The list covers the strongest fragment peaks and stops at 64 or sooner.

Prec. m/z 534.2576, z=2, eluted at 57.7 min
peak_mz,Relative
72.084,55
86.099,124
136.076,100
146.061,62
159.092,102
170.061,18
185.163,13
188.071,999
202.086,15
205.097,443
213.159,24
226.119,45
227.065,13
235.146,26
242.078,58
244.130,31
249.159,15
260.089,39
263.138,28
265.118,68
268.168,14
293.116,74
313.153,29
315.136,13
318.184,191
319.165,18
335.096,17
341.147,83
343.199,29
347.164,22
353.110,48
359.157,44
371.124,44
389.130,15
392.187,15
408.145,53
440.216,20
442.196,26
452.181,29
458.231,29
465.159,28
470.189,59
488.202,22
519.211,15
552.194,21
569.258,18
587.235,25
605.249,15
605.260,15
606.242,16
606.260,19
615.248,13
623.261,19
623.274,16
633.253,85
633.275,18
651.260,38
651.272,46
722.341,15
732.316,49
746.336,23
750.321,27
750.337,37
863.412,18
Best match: YEDGSVVLW (99%)
Bonds covered: 7 of 8 | Species: Homo sapiens | Observed mass: 1066.501 Da | Order not shown by the fragments: Y1-E2
Identified fragments: 205.097 is y1; 318.184 is y2; 86.099 is imm(L/I); 159.092 is imm(W); 136.076 is imm(Y); 633.253 is b6-H2O; 293.116 is b2; 265.118 is a2; 242.078 is internal-DGS-H2O; 408.145 is b3; 732.316 is b7-H2O; 226.119 is internal-GSV-H2O; 359.157 is internal-DGSV; 260.089 is internal-DGS; 651.260 is b6; 750.337 is b7; 244.130 is internal-GSV; 343.199 is internal-GSVV; 465.159 is b4; 552.194 is b5; 863.412 is b8; 389.130 is internal-EDGS; 722.341 is a7

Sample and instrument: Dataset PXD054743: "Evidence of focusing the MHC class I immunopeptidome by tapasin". Species: Homo sapiens. Recorded for this sample: strain: LCL 721.220; material: B-lymphoblast cell line; genotype: HLA-B*44:02 with tapasin; extract: MHC class I immunoaffinity purified peptides, acid eluted; fraction: 7. These are peptides measured without any protease digest. Recorded on TripleTOF 5600.